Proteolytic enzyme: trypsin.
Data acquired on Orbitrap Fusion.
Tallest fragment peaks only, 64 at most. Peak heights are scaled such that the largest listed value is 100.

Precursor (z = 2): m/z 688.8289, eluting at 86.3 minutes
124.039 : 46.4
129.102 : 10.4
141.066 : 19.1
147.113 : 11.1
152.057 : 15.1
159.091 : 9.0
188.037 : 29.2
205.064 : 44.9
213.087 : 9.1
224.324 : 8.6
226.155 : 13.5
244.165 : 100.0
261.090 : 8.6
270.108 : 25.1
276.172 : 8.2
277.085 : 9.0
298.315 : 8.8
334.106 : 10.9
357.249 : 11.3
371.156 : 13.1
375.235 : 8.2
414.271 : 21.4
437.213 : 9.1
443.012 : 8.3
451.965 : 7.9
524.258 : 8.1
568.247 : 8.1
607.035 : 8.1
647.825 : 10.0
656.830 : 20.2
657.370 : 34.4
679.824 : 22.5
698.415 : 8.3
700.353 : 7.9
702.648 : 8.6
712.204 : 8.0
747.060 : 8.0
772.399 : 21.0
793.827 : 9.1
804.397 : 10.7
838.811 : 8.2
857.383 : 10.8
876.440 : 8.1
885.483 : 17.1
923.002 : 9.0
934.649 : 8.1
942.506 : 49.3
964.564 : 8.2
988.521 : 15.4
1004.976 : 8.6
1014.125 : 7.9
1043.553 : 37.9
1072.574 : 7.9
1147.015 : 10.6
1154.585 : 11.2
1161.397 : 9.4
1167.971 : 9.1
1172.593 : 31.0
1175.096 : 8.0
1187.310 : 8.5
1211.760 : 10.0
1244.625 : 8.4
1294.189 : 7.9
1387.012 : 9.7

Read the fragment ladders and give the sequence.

For precursor m/z 688.8289 and charge 2+: neutral mass 1375.643 Da.

The y series is read from the C-terminus and starts from water plus a proton (19.018):
y1 147.113: +128.095 = K
y2 244.165: +97.052 = P
y3 357.249: +113.084 = L/I
y4 414.271: +57.022 = G
y6 657.370: +243.099 = a mass that would fit D + Q, or E + N, or G + W
y7 772.399: +115.029 = D
y8 885.483: +113.084 = L/I
y9 942.506: +57.023 = G
y10 1043.553: +101.047 = T
y11 1172.593: +129.040 = E
Last y -> MH+ (whole peptide): 204.06 = a mass that would fit C + T, or G + M(+15.99)

b ladder from the N-terminus, baseline proton = 1.007:
b2 205.064: +204.057 = a mass that would fit C + T, or G + M(+15.99)
b3 334.106: +129.042 = E

From these steps alone: <204.057>ETGLD<243.099>GLPK. Mass does not tell L from I, so L stands for either.

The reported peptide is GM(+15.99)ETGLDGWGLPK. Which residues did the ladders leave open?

GM(+15.99) accounts for the 204.057 gap (calc. 204.057).
GW accounts for the 243.099 gap (calc. 243.101).
Whole peptide: calculated 1375.644 Da, measured 1375.643.

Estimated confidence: 0.99
Peak assignments:
* 129.102 = y1-H2O
* 141.066 = b2-CH4SO
* 147.113 = y1
* 159.091 = imm W
* 205.064 = b2
* 226.155 = y2-H2O
* 244.165 = y2
* 270.108 = b3-CH4SO
* 277.085 = int(M(+15.99)E)
* 334.106 = b3
* 357.249 = y3
* 371.156 = b4-CH4SO
* 414.271 = y4
* 656.830 = parent-CH4SO++
* 657.370 = y6
* 679.824 = parent-H2O++
* 772.399 = y7
* 885.483 = y8
* 942.506 = y9
* 1043.553 = y10
* 1154.585 = y11-H2O
* 1172.593 = y11